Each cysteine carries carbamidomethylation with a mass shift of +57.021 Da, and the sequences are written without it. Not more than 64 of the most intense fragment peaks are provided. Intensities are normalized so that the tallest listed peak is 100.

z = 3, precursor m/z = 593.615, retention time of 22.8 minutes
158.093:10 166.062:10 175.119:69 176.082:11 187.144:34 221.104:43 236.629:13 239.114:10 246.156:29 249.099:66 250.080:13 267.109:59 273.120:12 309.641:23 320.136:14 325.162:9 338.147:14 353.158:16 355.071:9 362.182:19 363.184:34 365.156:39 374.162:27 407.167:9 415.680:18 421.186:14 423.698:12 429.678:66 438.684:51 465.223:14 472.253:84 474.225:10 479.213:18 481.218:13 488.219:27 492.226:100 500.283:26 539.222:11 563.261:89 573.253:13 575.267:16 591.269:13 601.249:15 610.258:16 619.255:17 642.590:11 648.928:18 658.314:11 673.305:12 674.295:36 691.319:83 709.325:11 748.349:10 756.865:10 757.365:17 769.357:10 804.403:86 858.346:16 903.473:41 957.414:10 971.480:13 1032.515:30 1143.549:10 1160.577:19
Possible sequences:
  EHASGHQEVLQAAMDR, 99%
Molecular formula: C72H115N25O26S
Monoisotopic mass: 1777.8166 Da
Bond coverage: 11 of 15
Observed mass: 1777.823 Da
Residues whose order the peaks leave open: E1-H2, S4-H6, M14-D15
Ion assignments: 175.119 -> y1, 421.186 -> y3, 492.226 -> y4, 563.261 -> y5, 691.319 -> y6, 804.403 -> y7, 903.473 -> y8, 1032.515 -> y9, 1160.577 -> y10, 756.865 -> y14(2+), 267.109 -> b2, 338.147 -> b3, 619.255 -> b6, 374.162 -> b7(2+), 438.684 -> b8(2+), 488.219 -> b9(2+), 158.093 -> y1-17, 273.120 -> y2-17, 673.305 -> y6-18, 674.295 -> y6-17, 1143.549 -> y10-17, 748.349 -> y14-17(2+), 249.099 -> b2-18, 320.136 -> b3-18, 407.167 -> b4-18, 601.249 -> b6-18, 365.156 -> b7-18(2+), 858.346 -> b8-18, 429.678 -> b8-18(2+), 957.414 -> b9-18, 479.213 -> b9-18(2+), 239.114 -> a2, 353.158 -> int. HASG, 757.365 -> y14(2+) iso1

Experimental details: The peptides come from proteins digested with trypsin. MS/MS fragmentation: HCD.